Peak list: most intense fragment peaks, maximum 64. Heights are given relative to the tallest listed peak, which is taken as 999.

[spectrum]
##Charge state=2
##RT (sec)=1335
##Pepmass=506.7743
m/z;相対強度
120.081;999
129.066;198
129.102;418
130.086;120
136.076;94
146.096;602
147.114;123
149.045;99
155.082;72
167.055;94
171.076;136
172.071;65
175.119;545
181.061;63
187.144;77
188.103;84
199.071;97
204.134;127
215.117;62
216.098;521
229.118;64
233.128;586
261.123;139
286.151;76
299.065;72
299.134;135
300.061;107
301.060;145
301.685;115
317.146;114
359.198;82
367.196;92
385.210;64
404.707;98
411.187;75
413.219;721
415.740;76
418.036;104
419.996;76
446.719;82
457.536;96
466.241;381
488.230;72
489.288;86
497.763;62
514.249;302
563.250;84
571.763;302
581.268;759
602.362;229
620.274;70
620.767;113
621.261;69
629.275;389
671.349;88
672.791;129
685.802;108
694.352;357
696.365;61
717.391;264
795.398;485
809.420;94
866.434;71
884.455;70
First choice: [Gln->pyro-Glu]-QALDLREGK (0.90)
Mods: cyclisation to pyroglutamate on the N-terminus; Protein match: Complement C3 (LOC127354389, A0A8C4HN87); Protein positions: 1568-1576; Taxon: Dicentrarchus labrax; Observed mass: 1011.534 Da; Residues whose order the peaks leave open: Q1-A2, L5-E7
Annotated peaks: y1-H2O = 129.102 | y1-NH3 = 130.086 | y1 = 147.114 | a2 = 155.082 | y2 = 204.134 | y5(2+) = 301.685 | y6(2+) = 359.198 | b4 = 411.187 | y7(2+) = 415.740 | y5 = 602.362 | y6 = 717.391 | b7 = 809.420 | b8 = 866.434

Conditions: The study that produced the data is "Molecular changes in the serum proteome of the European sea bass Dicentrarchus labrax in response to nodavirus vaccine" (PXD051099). Organism of origin: Dicentrarchus labrax. The sample: material: blood serum. Digestion was done with trypsin. The data come from Orbitrap Exploris 480.